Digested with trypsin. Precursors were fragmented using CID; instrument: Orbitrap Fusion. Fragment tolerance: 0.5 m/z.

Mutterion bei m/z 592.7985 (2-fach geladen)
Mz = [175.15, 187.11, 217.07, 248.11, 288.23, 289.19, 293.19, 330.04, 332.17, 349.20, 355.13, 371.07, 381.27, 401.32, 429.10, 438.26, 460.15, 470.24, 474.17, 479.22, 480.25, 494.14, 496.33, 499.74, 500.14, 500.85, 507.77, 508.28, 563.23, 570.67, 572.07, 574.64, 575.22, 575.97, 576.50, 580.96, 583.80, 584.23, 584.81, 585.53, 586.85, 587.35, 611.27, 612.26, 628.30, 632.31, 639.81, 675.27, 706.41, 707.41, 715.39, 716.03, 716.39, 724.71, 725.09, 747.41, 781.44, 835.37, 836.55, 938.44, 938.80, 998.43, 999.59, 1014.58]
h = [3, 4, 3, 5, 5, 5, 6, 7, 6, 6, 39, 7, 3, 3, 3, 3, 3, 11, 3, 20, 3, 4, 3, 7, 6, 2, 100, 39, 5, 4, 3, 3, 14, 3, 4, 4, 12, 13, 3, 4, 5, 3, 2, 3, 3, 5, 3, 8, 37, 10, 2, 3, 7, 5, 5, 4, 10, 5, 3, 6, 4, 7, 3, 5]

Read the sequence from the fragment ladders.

Precursor: m/z 592.7985; charge: 2+; neutral mass: 1183.582 Da.

y series | from C-terminus | start H2O + H+ (19.018):
y1 175.15: +156.13 = R
y3 349.20: +174.05 = a mass that would fit S + S
y4 496.33: +147.13 = F
y6 706.41: +210.08 = a gap that fits L/I + P (order open)
y7 835.37: +128.96 = E
y8 998.43: +163.06 = Y
Spacing between the final y ion and MH+: 186.16 = a gap that fits W, or A + D, or E + G, or S + V (order open)

b series from the N-terminal end, starting value H+ (1.007):
b ion 187.11: +186.10 = a gap that fits W, or A + D, or E + G, or S + V (order open)
b ion 479.22: +292.11 = a gap that fits E + Y (order open)

These singly charged ions give only part of the sequence: [186.10]YE[210.08]F[174.05]R.

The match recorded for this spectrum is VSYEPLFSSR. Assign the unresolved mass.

Gap 186.10 -> VS (186.100)
Gap 210.08 -> PL (210.137)
Gap 174.05 -> SS (174.064)
Its calculated mass is 1183.587 Da, and the precursor gives 1183.582.

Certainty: 99%
Peak assignments:
  706.41 y6
  479.22 b4
  583.80 precursor-H2O²⁺
  707.41 y6 M+1
  998.43 y8
  349.20 y3
  835.37 y7
  187.11 b2
  999.59 y8 M+1
  496.33 y4
  175.15 y1
  480.25 b4 M+1